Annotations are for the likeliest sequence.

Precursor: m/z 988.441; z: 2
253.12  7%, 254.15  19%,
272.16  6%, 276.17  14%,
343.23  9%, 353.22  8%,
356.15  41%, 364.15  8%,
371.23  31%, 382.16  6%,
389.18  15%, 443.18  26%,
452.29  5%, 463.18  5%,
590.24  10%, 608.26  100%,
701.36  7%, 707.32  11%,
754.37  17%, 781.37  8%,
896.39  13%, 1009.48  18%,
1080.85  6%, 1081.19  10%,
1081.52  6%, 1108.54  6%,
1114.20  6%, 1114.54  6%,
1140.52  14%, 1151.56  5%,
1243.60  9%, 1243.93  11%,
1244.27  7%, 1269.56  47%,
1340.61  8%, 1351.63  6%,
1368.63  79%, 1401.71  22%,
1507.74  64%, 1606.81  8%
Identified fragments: 253.12 = y2; 382.16 = y3; 608.26 = y5; 707.32 = y6; 781.37 = b7; 896.39 = b8; 1009.48 = b9; 1140.52 = b10; 1269.56 = b11; 1368.63 = b12; 364.15 = y3-H2O; 590.24 = y5-H2O; 356.15 = int(PEE); 443.18 = int(PEES)
Rank 1: MVEHGNLDLMEVPEESF (prob. 99%)
Modified residues: none
Molecular formula: C85H130N20O30S2
Bonds covered: 8 of 16
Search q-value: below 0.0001
Protein's organism: Myxococcus xanthus

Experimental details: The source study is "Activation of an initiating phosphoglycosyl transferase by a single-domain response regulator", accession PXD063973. This one is from Myxococcus xanthus DK 1622. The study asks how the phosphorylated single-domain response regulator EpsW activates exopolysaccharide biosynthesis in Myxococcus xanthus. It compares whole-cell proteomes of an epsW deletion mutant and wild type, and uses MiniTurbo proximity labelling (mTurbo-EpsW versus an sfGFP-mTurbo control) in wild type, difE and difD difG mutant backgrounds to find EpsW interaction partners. Recorded for this sample: strain: DK1622 background; material: cells. Proteolysis: trypsin. For these measurements the instrument was Orbitrap Exploris 480 and fragmentation was done by HCD.